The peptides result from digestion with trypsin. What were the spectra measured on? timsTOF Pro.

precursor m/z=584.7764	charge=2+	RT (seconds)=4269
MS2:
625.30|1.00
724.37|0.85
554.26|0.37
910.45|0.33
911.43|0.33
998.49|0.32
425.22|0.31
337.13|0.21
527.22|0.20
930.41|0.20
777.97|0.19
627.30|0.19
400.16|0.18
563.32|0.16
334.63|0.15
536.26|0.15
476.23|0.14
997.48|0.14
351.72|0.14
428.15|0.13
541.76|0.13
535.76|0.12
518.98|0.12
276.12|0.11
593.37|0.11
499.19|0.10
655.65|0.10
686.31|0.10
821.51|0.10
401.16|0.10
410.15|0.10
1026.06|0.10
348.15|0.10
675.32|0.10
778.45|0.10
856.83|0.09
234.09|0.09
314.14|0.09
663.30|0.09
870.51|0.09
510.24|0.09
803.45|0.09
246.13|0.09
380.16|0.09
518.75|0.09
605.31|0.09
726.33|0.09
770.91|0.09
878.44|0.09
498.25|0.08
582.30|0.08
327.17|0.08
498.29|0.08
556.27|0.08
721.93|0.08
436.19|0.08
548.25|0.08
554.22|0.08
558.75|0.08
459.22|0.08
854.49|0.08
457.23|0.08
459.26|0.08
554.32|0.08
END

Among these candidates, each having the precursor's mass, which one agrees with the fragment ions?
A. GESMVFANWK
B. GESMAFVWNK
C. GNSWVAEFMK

Choose C, GNSWVAEFMK.

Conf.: confident
Fragment annotation: y(3) +FMK at 425.22; y(4) +E at 554.26; y(5) +A at 625.30; y(6) +V at 724.37; y(7) +W at 910.45; y(8) +S at 997.48; y(9)++ +N at 556.27; y(4)-H2O at 536.26; b(4)-NH3 at 428.15; b(5)-NH3 at 527.22; b(7)-H2O at 726.33; AEF internal at 348.15